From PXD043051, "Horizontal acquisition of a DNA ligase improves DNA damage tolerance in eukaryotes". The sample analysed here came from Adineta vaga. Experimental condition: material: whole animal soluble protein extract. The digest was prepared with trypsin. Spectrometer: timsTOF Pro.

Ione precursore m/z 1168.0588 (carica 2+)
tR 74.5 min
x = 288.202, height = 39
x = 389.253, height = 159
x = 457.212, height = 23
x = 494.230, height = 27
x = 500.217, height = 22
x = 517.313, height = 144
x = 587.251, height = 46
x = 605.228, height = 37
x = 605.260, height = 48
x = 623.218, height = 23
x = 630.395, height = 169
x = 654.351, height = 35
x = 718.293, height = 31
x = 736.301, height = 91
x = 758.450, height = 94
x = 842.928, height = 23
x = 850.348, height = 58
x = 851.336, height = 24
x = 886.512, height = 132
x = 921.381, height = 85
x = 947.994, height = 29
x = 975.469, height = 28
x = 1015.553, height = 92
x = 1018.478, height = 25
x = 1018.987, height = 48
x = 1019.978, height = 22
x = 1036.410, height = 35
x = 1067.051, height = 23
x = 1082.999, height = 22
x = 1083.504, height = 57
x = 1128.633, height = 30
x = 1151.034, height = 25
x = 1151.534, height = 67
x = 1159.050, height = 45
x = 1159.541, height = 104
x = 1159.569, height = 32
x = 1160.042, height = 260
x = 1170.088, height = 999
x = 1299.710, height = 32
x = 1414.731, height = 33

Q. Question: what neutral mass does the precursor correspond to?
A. Neutral mass: 2334.103 Da; formula: (m/z − 1.00728) × 2.

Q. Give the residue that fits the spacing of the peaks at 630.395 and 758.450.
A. gap=128.055; residue=glutamine (Q); residue mass=128.059

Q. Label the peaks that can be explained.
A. y2 288.202, y3 389.253, y4 517.313, b6-H2O 587.251, b6 605.260, y5 630.395, b7-H2O 718.293, b7 736.301, y6 758.450, b8 850.348, y7 886.512, b9 921.381, y8 1015.553, y18²⁺ 1018.478, y18²⁺+i 1018.987, b10 1036.410, y19²⁺ 1082.999, y9 1128.633, prec-H2O²⁺ 1159.050, prec-NH3²⁺ 1159.541, prec-NH3²⁺+i 1160.042, y11 1299.710, y12 1414.731

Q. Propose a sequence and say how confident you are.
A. GIESSMMNADGNLEQQLQTIR
Probability: 0.99

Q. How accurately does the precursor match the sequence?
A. Using the theoretical m/z of 1168.0545, one obtains an error of +3.7 ppm.

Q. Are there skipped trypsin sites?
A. No missed sites.

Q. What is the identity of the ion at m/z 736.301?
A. At m/z 736.301 the ion is b7, which denotes the first 7 residues (GIESSMM), charge 1+.

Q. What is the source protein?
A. Spectrin alpha chain (EDS130_LOCUS7387, A0A813WB21, Adineta ricciae), residues 2080 to 2100; the same sequence is also encoded elsewhere (other genes: 2).